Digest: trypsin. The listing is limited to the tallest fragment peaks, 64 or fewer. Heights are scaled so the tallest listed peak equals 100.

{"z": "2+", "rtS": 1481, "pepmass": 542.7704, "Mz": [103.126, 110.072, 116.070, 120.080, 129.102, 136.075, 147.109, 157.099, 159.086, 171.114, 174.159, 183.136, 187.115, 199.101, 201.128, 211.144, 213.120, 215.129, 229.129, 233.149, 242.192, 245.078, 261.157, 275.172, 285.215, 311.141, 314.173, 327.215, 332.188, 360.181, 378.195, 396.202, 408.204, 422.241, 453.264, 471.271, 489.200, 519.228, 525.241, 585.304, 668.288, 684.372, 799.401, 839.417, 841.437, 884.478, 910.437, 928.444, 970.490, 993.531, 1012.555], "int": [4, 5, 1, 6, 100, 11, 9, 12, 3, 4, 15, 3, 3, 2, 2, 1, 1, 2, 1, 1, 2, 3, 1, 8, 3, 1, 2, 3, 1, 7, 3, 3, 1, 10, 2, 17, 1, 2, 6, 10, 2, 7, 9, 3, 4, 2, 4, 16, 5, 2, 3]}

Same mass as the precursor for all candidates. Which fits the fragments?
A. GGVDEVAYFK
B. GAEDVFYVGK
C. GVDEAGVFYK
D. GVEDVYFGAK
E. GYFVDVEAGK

Result: D, GVEDVYFGAK.

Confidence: firm, 99%
Fragment ions:
- 120.080: Imm-F
- 129.102: a(2)
- 136.075: Imm-Y
- 157.099: b(2)
- 245.078: int ED
- 275.172: y(3)
- 311.141: int YF
- 422.241: y(4)
- 585.304: y(5)
- 684.372: y(6)
- 799.401: y(7)
- 910.437: y(8)-H2O
- 928.444: y(8)